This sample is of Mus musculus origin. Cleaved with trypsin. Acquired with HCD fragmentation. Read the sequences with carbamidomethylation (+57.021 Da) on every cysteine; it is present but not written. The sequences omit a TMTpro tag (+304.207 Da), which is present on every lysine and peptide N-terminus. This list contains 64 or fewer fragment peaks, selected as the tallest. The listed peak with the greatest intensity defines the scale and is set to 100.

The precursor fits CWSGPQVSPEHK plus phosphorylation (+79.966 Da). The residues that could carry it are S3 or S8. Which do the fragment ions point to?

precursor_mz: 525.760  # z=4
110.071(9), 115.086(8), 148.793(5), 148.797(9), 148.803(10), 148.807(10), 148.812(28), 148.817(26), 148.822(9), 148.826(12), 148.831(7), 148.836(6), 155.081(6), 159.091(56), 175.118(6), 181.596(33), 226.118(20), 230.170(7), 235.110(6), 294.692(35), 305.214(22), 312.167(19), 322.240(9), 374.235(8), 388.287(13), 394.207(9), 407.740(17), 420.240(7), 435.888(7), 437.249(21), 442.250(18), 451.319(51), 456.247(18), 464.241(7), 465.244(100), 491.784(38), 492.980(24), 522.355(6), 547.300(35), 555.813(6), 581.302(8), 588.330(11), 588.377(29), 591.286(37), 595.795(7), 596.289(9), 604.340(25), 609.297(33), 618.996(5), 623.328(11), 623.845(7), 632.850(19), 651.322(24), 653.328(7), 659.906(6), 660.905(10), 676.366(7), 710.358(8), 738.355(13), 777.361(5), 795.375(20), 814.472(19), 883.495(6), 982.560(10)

S8 is the site: CWSGPQVS(ph)PEHK. The signal assigned to y(8)+++ at 435.888, b(3) at 738.355 and b(4) at 795.375 is compatible with S8 and not with S3.

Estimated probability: 99%
Interpreted peaks:
110.071,H immonium
155.081,int. GP
159.091,W immonium
226.118,int. PQ
294.692,y(2)++
305.214,intact tag
407.740,y(4)++
435.888,y(8)+++
437.249,a(1)
442.250,y(5)-H3PO4++
451.319,y(1)
465.244,b(1)
491.784,y(6)-H3PO4++
555.813,y(7)-H3PO4++
588.377,y(2)
595.795,y(7)-H2O++
596.289,y(7)-NH3++
604.340,y(8)-H3PO4++
623.328,a(2)
632.850,y(9)-H3PO4++
651.322,b(2)
653.328,y(8)++
676.366,y(10)-H3PO4++
710.358,a(3)
738.355,b(3)
777.361,b(4)-H2O
795.375,b(4)
814.472,y(4)
883.495,y(5)-H3PO4
982.560,y(6)-H3PO4